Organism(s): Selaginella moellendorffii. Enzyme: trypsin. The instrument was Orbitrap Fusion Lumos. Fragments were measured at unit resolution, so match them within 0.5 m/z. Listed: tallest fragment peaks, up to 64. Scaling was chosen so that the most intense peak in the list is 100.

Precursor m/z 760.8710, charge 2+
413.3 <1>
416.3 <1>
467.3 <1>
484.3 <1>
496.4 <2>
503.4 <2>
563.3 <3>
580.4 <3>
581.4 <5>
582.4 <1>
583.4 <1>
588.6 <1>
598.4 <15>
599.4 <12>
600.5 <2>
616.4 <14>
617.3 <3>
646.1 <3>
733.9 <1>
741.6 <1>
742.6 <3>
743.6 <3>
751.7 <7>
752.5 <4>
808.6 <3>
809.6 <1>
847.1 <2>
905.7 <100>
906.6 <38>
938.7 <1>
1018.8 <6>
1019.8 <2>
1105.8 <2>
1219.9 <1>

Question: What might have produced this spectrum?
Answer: TEANSLPGPASSFSR
Est. probability: 99%

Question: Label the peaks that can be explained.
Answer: 598.4 [b6-H2O]; 616.4 [b6]; 617.3 [b6 M+1]; 646.1 [y13^2]; 742.6 [a8]; 751.7 [y7]; 808.6 [y8]; 809.6 [y8 M+1]; 905.7 [y9]; 906.6 [y9 M+1]; 938.7 [b10]; 1018.8 [y10]; 1019.8 [y10 M+1]; 1105.8 [y11]

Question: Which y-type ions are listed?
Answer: y7, y8, y9, y10, y11 and y13.

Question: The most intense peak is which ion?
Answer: The peak at m/z 905.7 belongs to y9, i.e. the last 9 residues (PGPASSFSR), charge 1+.

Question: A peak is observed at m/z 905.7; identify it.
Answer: The m/z 905.7 peak is y9, meaning the last 9 residues (PGPASSFSR), charge 1+.

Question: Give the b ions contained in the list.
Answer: b6 and b10.